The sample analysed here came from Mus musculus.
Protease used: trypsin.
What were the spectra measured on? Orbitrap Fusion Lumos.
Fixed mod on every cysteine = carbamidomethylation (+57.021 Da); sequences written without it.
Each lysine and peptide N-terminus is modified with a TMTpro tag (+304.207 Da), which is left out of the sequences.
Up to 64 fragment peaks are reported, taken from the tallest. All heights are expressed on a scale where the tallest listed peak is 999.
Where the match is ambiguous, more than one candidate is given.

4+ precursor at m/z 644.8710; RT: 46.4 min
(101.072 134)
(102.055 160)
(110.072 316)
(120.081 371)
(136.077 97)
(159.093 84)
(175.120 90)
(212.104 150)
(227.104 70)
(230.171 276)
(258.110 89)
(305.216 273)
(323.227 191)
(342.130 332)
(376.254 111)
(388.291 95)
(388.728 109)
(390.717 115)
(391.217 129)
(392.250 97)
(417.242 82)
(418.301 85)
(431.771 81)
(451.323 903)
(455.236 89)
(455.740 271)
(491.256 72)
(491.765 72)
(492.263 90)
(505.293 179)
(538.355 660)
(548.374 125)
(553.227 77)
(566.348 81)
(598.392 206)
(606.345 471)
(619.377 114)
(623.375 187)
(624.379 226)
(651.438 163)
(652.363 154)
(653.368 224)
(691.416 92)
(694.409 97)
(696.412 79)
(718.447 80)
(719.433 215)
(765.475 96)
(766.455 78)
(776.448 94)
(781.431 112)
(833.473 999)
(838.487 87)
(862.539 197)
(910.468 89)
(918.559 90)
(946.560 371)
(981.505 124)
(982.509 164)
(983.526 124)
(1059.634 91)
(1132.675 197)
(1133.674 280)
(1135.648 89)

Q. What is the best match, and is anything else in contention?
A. ATEIGGILVNTPEDPNLSK
ID confidence: 99%

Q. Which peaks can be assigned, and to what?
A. b6 833.473, y1 451.323, y2 538.355, b3 606.345, b7 946.560, PED internal 342.130, whole tag 305.216, b4 719.433, y5 862.539, y3 651.438, immonium E 102.055, b1 376.254, y4 765.475, b5 776.448, b8 1059.634, a7 918.559, y5(2+) 431.771, PEDPN internal 553.227

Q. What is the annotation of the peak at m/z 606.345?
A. Assignment for m/z 606.345: b3, i.e. the first 3 residues (ATE), charge 1+.

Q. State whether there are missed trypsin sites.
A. None were missed.

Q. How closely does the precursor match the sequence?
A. theoretical_mz=644.8661; error=+7.5 ppm.